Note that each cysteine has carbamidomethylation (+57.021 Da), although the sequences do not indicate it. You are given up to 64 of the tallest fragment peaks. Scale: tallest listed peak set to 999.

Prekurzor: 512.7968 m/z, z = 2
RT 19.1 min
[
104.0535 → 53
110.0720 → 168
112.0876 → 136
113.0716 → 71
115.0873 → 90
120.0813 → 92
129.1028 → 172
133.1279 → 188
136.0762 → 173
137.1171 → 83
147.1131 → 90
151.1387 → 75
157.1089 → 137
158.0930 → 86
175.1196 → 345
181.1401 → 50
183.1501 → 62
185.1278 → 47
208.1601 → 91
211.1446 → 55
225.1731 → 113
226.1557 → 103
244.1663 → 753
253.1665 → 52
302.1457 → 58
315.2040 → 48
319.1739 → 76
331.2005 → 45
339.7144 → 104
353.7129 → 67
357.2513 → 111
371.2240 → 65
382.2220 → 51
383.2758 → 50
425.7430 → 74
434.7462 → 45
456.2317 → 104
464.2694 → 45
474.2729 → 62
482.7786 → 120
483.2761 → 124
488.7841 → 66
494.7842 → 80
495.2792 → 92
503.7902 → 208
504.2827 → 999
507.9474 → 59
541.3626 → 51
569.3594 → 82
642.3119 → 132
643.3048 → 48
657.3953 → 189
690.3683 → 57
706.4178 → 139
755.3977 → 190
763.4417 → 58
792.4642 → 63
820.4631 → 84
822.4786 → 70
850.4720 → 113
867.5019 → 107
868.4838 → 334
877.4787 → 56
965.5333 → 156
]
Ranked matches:
* RLLWHGSR - very high
Chemical formula: C46H73N17O10 | Precursor error: +6.3 ppm | Cleavages seen: 7 of 7 | Protein match: Poly [ADP-ribose] polymerase 1 (PARP1, P09874) | Protein positions: 858-865 | Organism: Homo sapiens | Measured neutral mass: 1023.579 Da | Order taken from the database: none
Fragment matches:
  175.1196 y1
  319.1739 y3
  456.2317 y4
  642.3119 y5
  755.3977 y6
  868.4838 y7
  434.7462 y7^2
  383.2758 b3
  569.3594 b4
  706.4178 b5
  353.7129 b5^2
  763.4417 b6
  382.2220 b6^2
  850.4720 b7
  425.7430 b7^2
  157.1089 y1-H2O
  158.0930 y1-NH3
  302.1457 y3-NH3
  253.1665 b2-NH3
  541.3626 a4
  822.4786 a7
  503.7902 parent-H2O^2
  504.2827 parent-NH3^2
  110.0720 imm(H)
  112.0876 imm(R-NH3)

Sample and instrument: Origin (species): Homo sapiens. Recorded for this sample: extract: whole proteome; method: triplex SILAC (light/medium/heavy), basic reversed-phase fractionation, Q Exactive; silac mix: light DMSO, medium lenalidomide 1 uM, heavy lenalidomide 10 uM; fraction: 13. The peptides result from digestion with trypsin. Fragmentation | HCD.